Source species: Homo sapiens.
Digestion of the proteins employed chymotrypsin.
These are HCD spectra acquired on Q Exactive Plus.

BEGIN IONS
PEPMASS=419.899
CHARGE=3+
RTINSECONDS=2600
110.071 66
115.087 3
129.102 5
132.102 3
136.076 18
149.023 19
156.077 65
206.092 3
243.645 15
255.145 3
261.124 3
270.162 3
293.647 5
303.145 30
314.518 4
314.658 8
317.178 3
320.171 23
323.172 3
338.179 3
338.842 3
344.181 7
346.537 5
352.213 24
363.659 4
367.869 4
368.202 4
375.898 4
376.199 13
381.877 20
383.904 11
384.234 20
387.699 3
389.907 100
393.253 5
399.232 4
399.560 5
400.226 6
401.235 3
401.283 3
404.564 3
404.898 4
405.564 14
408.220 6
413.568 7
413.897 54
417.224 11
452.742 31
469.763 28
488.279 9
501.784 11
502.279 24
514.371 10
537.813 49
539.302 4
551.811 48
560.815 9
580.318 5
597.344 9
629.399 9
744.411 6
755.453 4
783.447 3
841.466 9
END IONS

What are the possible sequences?
YRPPFSRVVH
Chance of being right: 99%

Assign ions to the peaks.
156.077 -> y1, 255.145 -> y2, 597.344 -> y5, 744.411 -> y6, 841.466 -> y7, 469.763 -> y8²⁺, 320.171 -> b2, 417.224 -> b3, 452.742 -> b7²⁺, 502.279 -> b8²⁺, 551.811 -> b9²⁺, 580.318 -> y5-NH3, 539.302 -> y9-NH3²⁺, 303.145 -> b2-NH3, 413.897 -> precursor-H2O³⁺, 110.071 -> immonium H, 136.076 -> immonium Y

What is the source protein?
Myelin-oligodendrocyte glycoprotein (MOG, Q16653), residues 69 to 78.

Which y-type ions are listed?
y1, y2, y5, y6, y7 and y8.